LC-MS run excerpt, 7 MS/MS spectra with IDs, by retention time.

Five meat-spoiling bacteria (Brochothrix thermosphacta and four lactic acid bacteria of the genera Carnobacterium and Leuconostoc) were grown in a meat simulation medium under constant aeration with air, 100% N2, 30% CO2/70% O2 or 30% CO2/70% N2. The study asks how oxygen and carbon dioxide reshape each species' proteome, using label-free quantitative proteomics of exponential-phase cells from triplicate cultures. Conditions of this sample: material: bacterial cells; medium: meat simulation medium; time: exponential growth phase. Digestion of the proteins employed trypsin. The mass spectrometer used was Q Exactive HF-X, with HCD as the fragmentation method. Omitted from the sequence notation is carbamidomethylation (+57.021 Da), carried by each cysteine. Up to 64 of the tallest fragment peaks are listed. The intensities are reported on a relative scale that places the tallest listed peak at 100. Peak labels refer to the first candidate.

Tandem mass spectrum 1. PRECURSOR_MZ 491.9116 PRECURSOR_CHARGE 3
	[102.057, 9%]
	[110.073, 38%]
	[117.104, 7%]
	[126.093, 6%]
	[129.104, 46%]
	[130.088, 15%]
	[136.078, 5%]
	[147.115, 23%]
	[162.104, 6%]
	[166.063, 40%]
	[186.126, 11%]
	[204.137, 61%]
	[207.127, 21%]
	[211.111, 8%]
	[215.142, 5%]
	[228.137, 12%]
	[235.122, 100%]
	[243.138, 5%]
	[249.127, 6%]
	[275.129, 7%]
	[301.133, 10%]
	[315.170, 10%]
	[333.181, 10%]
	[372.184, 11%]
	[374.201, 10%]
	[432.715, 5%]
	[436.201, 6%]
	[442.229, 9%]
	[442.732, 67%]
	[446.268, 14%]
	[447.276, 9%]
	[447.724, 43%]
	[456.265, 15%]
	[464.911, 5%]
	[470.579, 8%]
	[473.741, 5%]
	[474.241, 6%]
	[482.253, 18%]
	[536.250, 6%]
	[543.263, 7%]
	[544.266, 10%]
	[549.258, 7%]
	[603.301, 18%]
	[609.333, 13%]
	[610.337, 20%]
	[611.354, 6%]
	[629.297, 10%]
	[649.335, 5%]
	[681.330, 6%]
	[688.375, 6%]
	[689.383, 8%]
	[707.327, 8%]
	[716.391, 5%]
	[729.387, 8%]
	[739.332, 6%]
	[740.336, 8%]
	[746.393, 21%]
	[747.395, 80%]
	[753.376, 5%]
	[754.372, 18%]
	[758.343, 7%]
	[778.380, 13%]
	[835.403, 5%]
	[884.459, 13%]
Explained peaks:
- 129.104: y1-H2O
- 110.073: imm H
- 147.115: y1
- 603.301: b5
- 456.265: b4
- 130.088: y1-NH3
- 629.297: y5
- 102.057: imm E
- 740.336: y6-H2O
- 470.579: precursor-CH4SO+++
- 758.343: y6
- 536.250: b9-H2O++
- 716.391: b6
Peptide call: RIEGM[Oxidation]LEEDTHK (confidence 0.90)
Source protein: DegV family protein (RAK27_08935, A0AAW9JYS1) | Measured neutral mass: 1472.713 Da | Residues whose order the peaks leave open: R1-G4, E8-H11

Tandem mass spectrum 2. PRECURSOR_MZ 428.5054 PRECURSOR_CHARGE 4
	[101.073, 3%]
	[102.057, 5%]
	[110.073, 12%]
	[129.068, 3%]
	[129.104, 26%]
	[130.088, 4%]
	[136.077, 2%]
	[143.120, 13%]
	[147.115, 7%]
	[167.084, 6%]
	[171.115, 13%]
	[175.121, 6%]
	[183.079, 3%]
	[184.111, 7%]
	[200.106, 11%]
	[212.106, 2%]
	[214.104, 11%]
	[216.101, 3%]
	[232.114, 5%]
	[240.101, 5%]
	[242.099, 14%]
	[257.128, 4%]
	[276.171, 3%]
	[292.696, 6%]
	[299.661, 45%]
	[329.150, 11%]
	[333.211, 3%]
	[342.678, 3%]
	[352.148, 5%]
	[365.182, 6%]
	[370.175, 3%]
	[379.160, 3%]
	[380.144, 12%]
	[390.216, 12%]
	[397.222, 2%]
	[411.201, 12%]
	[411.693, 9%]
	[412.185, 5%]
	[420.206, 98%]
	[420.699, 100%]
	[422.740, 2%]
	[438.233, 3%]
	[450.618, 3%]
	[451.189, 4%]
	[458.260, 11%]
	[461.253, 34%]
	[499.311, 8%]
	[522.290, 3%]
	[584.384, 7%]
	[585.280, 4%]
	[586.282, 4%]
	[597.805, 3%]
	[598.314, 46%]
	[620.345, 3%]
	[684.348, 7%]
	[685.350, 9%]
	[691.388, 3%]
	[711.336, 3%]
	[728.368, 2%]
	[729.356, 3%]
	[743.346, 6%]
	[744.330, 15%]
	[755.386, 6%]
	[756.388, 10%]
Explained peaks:
- 129.104: y1-H2O
- 499.311: y10++
- 584.384: y6
- 147.115: y1
- 292.696: y6++
- 102.057: imm E
- 130.088: y1-NH3
- 333.211: y10+++
- 101.073: imm Q
- 216.101: b2
- 397.222: b7-H2O++
Peptide call: NTEQLKPSTKPAAVVK (confidence 0.90)
Source protein: DEAD/DEAH box helicase (RAK27_08325, A0AAW9K1C6) | Measured neutral mass: 1709.992 Da | Residues whose order the peaks leave open: N1-T2, E3-K6, P7-K10, P11-V15

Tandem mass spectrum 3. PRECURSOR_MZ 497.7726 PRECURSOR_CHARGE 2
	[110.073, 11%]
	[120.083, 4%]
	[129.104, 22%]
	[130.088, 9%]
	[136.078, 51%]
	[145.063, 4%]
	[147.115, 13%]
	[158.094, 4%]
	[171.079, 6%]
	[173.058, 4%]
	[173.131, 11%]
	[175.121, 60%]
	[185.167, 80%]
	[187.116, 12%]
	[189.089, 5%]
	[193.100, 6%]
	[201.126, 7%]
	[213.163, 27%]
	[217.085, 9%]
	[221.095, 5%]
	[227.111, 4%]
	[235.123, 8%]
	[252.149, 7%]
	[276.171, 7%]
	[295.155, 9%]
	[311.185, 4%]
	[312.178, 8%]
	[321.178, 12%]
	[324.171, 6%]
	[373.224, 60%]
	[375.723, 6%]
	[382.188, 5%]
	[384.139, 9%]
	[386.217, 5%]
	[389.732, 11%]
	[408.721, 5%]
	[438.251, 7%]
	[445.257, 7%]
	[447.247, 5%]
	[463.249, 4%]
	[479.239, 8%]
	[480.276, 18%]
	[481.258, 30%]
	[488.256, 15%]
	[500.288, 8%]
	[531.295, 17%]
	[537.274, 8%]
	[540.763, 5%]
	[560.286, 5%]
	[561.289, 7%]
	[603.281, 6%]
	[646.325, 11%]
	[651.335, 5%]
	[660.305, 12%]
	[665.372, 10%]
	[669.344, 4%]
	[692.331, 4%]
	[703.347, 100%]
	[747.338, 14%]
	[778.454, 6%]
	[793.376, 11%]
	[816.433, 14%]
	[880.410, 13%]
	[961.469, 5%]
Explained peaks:
- 129.104: y1-H2O
- 147.115: y1
- 389.732: y6++
- 665.372: y5
- 130.088: y1-NH3
- 217.085: b2
- 537.274: y4
- 778.454: y6
- 189.089: a2
- 447.247: y7++
- 120.083: imm F
Peptide call: TDIKNFEK (confidence 0.90)
Source protein: Thioredoxin family protein (RAK27_11140, A0AAW9JR77) | Measured neutral mass: 993.531 Da | Residues whose order the peaks leave open: N5-E7

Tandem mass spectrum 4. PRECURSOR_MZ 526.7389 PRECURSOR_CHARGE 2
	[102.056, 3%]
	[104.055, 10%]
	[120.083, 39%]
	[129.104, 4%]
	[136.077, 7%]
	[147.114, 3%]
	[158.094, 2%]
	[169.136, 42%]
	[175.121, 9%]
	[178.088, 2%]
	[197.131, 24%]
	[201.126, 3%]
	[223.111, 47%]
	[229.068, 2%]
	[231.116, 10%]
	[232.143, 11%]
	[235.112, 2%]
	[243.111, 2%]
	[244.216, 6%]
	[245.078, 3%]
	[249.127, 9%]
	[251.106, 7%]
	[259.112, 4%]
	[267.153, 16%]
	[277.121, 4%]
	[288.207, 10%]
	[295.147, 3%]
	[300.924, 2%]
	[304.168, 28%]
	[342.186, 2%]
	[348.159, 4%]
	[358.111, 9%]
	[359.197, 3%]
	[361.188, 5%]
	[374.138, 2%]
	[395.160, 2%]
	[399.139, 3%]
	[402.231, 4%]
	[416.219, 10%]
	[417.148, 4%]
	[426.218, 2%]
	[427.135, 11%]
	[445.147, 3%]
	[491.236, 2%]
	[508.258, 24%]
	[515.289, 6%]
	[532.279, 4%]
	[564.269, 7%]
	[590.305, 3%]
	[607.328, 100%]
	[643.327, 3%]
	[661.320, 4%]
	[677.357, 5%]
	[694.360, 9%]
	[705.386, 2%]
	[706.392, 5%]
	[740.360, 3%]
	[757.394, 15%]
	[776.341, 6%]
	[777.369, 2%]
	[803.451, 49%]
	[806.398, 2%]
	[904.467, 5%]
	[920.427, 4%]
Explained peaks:
- 120.083: imm F
- 288.207: y2
- 175.121: y1
- 249.127: a2
- 532.279: y4
- 259.112: b2-H2O
- 661.320: y5
- 277.121: b2
- 102.056: a1
- 374.138: b3-H2O
- 158.094: y1-NH3
Peptide call: EFDEEDLR (confidence 0.90)
Source protein: MerR family transcriptional regulator (RAK27_17290, A0AAW9K9Y9) | Measured neutral mass: 1051.463 Da | Residues whose order the peaks leave open: E1-F2, E5-D6

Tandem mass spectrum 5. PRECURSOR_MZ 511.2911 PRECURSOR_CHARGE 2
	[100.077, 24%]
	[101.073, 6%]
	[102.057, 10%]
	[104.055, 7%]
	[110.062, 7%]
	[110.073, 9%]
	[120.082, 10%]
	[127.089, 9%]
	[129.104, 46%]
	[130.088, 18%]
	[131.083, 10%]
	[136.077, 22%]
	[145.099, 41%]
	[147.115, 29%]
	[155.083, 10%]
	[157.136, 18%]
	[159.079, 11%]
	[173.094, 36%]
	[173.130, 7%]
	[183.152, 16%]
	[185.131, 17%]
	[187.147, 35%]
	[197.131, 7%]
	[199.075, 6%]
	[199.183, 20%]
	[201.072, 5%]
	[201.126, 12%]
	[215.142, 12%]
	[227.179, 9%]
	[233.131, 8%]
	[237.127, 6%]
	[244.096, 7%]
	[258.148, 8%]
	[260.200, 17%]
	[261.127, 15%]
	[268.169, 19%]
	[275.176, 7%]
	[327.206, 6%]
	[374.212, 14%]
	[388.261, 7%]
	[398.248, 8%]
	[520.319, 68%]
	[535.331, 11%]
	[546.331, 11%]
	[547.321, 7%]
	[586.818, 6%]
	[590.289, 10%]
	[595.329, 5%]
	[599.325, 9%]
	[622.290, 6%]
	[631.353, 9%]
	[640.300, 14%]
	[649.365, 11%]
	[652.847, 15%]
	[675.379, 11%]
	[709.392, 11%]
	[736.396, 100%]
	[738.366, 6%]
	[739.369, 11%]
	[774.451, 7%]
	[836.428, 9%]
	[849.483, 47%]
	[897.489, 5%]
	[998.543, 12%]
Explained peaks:
- 736.396: y6
- 520.319: y4
- 849.483: y7
- 129.104: y1-H2O
- 145.099: a2
- 173.094: b2
- 187.147: internal-TI-CO
- 147.115: y1
- 136.077: imm Y
- 268.169: b3-H2O
- 130.088: y1-NH3
- 260.200: y2
- 261.127: internal-PY
- 374.212: internal-PYL
- 201.126: internal-IS
- 215.142: internal-TI
- 649.365: y5
- 155.083: b2-H2O
- 102.057: imm E
- 631.353: y5-H2O
- 233.131: internal-PY-CO
- 197.131: internal-TI-H2O
- 173.130: internal-IS-CO
Peptide call: ATISEPYLK (confidence 0.99)
Source protein: Transglutaminase family protein (RAK27_00225, A0AAW9JTR6) | Measured neutral mass: 1020.568 Da | Residues whose order the peaks leave open: A1-T2, P6-Y7
Likely also present: EDGDKIVVESALQK, 3+, precursor 510.95. Ions: y2 275.176, y3 388.261, y5 546.331, y6 675.379, y7 774.451

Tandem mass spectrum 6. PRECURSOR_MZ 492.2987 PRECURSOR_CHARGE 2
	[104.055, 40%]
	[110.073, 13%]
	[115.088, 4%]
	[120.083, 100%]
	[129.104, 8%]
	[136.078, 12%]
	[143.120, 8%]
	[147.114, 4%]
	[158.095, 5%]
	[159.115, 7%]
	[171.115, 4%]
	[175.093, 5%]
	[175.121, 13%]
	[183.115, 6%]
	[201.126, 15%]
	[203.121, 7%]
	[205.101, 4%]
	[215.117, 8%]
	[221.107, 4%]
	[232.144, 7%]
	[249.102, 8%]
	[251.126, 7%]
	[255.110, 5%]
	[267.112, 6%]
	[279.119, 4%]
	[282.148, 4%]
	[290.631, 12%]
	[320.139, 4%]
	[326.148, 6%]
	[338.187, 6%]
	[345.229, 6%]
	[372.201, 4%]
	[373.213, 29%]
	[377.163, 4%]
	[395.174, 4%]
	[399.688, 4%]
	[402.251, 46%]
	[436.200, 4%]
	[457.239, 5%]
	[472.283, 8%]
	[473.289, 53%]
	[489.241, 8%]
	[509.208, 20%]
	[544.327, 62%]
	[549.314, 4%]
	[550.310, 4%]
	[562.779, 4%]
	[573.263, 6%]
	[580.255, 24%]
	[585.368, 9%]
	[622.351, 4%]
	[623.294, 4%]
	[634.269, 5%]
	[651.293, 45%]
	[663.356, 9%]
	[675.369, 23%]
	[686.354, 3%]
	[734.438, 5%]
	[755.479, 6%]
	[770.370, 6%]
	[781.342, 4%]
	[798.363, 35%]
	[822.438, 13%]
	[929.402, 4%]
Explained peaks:
- 373.213: y3
- 201.126: a2
- 585.368: y5
- 472.283: y4
- 129.104: y1-H2O
- 755.479: y7
- 147.114: y1
- 282.148: b3-H2O
Peptide call: EVAVIVPEK (confidence 0.90)
Source protein: Cellulose biosynthesis cyclic di-GMP-binding regulatory protein BcsB (RAK27_11115, A0AAW9K010) | Measured neutral mass: 982.583 Da | Residues whose order the peaks leave open: E1-V2, A3-V4, P7-E8
Likely also present: HEQNAAFMAAGIGR, 3+, precursor 491.58. Ions: y1 175.121, y2 232.144, b2 267.112, y3 345.229, b3 395.174, y4 402.251, y5 473.289, y6 544.327, b5 580.255, b6 651.293, y7 675.369, b7 798.363, y8 822.438, b8 929.402

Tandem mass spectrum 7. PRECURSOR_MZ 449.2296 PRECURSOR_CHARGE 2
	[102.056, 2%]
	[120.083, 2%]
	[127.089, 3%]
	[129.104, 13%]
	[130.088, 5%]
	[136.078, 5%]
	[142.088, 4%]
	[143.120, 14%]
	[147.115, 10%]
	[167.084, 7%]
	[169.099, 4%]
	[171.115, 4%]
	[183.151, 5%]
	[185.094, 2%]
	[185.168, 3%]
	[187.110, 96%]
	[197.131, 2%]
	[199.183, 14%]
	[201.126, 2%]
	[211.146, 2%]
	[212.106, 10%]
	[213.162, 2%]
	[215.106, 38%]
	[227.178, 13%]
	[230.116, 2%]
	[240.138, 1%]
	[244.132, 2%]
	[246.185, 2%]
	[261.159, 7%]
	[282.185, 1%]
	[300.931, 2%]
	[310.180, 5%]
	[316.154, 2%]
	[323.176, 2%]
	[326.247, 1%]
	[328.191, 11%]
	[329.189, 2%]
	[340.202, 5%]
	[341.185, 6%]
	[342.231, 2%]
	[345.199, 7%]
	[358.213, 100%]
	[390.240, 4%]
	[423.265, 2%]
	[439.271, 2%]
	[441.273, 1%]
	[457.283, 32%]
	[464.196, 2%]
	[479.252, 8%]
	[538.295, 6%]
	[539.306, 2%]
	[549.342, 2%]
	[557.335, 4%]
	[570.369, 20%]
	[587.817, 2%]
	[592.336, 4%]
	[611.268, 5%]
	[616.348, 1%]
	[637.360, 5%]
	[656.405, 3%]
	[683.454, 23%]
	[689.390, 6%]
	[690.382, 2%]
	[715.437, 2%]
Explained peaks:
- 129.104: y1-H2O
- 147.115: y1
- 538.295: y4
- 130.088: y1-NH3
- 637.360: y5
- 136.078: imm Y
- 310.180: y2
- 423.265: y3
- 102.056: a1
Peptide call: EMVDLYK (confidence 0.90)
Measured neutral mass: 896.445 Da | Residues whose order the peaks leave open: E1-M2